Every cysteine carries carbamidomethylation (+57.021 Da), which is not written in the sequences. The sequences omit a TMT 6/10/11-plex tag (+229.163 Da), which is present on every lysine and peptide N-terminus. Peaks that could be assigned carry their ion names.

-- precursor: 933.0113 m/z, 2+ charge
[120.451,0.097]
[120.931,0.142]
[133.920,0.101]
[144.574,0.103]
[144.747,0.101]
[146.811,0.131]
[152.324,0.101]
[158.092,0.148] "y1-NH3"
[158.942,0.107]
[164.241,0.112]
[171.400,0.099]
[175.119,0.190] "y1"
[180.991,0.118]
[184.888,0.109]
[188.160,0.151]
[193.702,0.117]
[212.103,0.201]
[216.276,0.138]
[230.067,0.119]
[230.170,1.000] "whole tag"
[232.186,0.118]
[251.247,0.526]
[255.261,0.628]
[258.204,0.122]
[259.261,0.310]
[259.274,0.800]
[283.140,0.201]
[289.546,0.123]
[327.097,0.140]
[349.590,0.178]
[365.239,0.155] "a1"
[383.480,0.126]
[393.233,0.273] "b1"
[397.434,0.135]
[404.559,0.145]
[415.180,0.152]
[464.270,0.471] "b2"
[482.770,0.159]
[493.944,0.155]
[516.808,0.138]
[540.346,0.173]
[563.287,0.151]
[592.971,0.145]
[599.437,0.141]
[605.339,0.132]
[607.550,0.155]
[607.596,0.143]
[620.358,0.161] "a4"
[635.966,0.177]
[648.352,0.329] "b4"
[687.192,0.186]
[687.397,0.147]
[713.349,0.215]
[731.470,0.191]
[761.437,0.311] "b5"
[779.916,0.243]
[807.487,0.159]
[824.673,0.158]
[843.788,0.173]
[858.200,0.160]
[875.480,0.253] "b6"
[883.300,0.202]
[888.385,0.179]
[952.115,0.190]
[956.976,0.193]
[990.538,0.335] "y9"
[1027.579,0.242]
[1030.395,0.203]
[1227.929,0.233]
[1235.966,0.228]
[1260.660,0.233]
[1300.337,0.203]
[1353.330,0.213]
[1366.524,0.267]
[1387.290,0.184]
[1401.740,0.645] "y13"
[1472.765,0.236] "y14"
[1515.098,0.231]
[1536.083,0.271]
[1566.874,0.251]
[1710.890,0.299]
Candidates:
  YAPSINPANFTALTR (90%)
Modifications: only the fixed ones; Chemical formula: C82[13C]4H134N21[15N]O24; Calculated mass: 1864.0046 Da; Explained intensity: 26%; Order not shown by the fragments: P3-S4, P7-T14

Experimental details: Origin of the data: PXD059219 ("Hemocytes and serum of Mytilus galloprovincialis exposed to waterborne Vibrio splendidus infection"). Species sampled: Mytilus galloprovincialis. Hemolymph pools centrifuged into hemocytes and serum; urea/thiourea/CHAPS lysis, acetone precipitation, TCEP/IAA, trypsin digestion; TMT-10plex labelling (5 control, 5 infected), high-pH reversed-phase fractionation into 8 fractions; nanoLC-MS/MS on LTQ-Orbitrap Elite. Conditions of this sample: run type: fraction series; material: hemocytes; tmt mix: 5 control and 5 Vibrio splendidus infected pools; fraction: high pH fraction 7. Peptides were generated by digestion with trypsin. Which instrument? LTQ Orbitrap Elite.